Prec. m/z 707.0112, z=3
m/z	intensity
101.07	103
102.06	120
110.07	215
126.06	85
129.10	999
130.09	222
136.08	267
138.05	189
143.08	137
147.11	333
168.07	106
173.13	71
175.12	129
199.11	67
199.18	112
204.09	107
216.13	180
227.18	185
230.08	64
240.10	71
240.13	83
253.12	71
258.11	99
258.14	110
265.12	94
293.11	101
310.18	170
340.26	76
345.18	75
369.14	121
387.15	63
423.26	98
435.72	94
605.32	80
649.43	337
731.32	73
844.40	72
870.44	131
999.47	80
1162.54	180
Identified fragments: 101.07 -> imm Q; 102.06 -> imm E; 110.07 -> imm H; 129.10 -> y1-H2O; 130.09 -> y1-NH3; 136.08 -> imm Y; 147.11 -> y1; 199.11 -> b2-NH3; 216.13 -> b2; 258.14 -> y2-H2O; 345.18 -> b3; 369.14 -> internal-EEQ-H2O; 387.15 -> internal-EEQ; 435.72 -> y7²⁺; 605.32 -> y5; 731.32 -> b6; 844.40 -> b7; 870.44 -> y7; 999.47 -> y8; 1162.54 -> y9
Hits:
#1 SKEEQELIYEHQESLEK 99%
PTMs: none | Molecular formula: C91H143N23O35 | Calculated mass: 2118.0117 Da | Explained intensity: 60% | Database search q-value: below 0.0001 | Protein match: GEO12024p1 (Dmel\CG15019, Q9VZC8) | Position in protein: 66-82 | Species: Drosophila melanogaster | Neutral mass: 2118.012 Da

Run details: The sample derives from Drosophila melanogaster. Enzymatic digestion was performed using trypsin. Mass spectrometer Q Exactive, fragmentation HCD.